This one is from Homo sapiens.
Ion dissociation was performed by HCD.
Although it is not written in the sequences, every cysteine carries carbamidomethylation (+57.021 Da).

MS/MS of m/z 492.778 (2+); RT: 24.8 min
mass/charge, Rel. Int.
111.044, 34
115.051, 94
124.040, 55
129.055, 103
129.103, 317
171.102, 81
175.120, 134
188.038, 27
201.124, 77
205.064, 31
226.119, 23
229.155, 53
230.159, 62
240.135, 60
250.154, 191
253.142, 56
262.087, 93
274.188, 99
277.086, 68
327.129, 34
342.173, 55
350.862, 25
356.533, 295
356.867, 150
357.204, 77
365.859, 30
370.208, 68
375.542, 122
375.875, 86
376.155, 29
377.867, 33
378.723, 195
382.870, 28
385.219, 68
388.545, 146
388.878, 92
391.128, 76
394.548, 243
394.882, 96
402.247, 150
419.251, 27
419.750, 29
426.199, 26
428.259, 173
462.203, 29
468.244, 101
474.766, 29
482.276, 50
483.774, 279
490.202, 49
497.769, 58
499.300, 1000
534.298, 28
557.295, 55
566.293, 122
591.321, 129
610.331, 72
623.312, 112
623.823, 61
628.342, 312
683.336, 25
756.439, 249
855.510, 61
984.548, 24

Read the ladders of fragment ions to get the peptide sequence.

The precursor at m/z 492.778, charge 2+, has a neutral mass of 983.541 Da.

y-ion ladder, read starting at the C-terminus, from H2O plus a proton (19.018):
y1 175.120: +156.102 = R
y2 274.188: +99.068 = V
y3 402.247: +128.059 = Q
y4 499.300: +97.053 = P
y5 628.342: +129.042 = E
y6 756.439: +128.097 = K
y7 855.510: +99.071 = V
From the last y ion up to MH+: 129.04 = E

So the match is EVKEPQVR, and its mass works out to 983.540 Da.

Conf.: 99%
Assigned peaks:
- y1, 175.120
- a2, 201.124
- int. PQ, 226.119
- y4^2, 250.154
- y2, 274.188
- y6-NH3^2, 370.208
- y6^2, 378.723
- y3-NH3, 385.219
- y3, 402.247
- y7-H2O^2, 419.251
- y7-H2O^2 isotope, 419.750
- y7^2, 428.259
- b4-H2O, 468.244
- y4-NH3, 482.276
- p-H2O^2, 483.774
- y4, 499.300
- y5-H2O, 610.331
- y5, 628.342
- y6, 756.439
- y7, 855.510
- p, 984.548